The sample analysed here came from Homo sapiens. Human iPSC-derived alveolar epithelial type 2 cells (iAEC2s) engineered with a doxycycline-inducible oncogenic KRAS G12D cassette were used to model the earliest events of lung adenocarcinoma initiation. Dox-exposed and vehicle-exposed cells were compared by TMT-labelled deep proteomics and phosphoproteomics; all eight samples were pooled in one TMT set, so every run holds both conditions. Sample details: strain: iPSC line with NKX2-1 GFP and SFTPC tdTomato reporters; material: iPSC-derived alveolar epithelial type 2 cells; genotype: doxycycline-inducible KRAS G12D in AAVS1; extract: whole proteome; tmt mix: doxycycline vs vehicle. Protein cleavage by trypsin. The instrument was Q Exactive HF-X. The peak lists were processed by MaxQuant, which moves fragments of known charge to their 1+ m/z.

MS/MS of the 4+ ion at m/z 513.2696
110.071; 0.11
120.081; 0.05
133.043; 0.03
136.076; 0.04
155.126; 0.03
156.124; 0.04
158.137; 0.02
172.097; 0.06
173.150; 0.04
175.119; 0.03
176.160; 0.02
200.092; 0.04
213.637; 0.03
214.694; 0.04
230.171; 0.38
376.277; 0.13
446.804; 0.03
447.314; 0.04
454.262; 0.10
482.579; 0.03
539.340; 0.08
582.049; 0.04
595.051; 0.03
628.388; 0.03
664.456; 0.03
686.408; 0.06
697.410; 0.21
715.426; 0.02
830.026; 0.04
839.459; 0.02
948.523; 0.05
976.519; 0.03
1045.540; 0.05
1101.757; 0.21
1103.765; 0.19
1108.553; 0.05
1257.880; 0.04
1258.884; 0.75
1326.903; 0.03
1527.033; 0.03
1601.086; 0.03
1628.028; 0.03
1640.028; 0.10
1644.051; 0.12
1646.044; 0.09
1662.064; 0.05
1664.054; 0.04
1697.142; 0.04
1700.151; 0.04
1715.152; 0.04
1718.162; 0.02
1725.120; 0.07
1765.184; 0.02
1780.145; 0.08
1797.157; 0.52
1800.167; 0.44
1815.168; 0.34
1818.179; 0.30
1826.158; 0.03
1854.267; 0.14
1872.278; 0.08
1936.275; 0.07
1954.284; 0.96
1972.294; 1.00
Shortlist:
- [+229.1629]-SHIQGSHC[+57.0215]EVFYK[+229.1629] (prob. 0.90)
Mods: a TMT 6/10/11-plex tag on the N-terminus, carbamidomethylation on C8 and a TMT 6/10/11-plex tag on K13
Calculated mass: 2049.0508 Da
Share of listed intensity explained: 14%
Protein's organism: Homo sapiens
Precursor neutral mass: 2049.049 Da
Residues whose order the peaks leave open: S1-H2, I3-S6, C8-V10
Ion assignments:
376.277,y1
539.340,y2
686.408,y3
454.262,b2
839.459,b6
976.519,b7
948.523,a7
110.071,H immonium
120.081,F immonium
133.043,C(cam) immonium
136.076,Y immonium
230.171,tag ion